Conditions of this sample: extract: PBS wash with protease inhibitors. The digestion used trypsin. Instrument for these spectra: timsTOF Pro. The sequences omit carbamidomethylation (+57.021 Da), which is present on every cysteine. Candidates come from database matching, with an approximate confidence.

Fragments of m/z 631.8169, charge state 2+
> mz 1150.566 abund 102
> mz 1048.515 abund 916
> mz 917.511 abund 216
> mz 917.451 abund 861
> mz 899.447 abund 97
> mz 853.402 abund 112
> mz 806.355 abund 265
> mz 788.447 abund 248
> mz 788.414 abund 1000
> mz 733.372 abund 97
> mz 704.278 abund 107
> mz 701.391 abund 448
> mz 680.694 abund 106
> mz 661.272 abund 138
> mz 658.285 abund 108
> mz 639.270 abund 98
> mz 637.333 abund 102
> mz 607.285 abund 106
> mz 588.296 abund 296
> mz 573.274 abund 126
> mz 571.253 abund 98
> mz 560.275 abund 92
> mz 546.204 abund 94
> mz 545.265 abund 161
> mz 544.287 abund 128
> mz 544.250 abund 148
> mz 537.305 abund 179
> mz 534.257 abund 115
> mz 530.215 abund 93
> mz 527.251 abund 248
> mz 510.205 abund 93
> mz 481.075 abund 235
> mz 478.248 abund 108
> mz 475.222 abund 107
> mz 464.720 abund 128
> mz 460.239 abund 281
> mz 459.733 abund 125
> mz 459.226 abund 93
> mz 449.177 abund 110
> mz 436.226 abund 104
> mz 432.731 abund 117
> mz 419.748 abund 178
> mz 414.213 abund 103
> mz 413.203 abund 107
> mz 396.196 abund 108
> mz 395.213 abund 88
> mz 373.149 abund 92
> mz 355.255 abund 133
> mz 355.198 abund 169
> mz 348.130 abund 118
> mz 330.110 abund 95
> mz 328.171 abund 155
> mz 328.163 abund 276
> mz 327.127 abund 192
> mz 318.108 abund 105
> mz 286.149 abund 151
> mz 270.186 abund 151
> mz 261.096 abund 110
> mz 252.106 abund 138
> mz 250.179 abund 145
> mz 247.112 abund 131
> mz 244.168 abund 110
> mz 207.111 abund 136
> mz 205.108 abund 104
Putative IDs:
1) ITMESLQSEPK (prob. 99%)
Modifications: none
Formula: C53H91N13O20S
Calculated monoisotopic mass: 1261.6224 Da
Explained intensity: 41%
Cleavages seen: 7 of 10
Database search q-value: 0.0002
Marked peaks: {"y7": 788.414, "y9": 1048.515, "y8": 917.451, "y6": 701.391, "y5": 588.296, "y4": 460.239, "y3-H2O": 355.198, "b3-H2O": 328.171, "b5-H2O": 544.250, "y2": 244.168, "b4": 475.222, "y8-H2O": 899.447, "y8++": 459.226}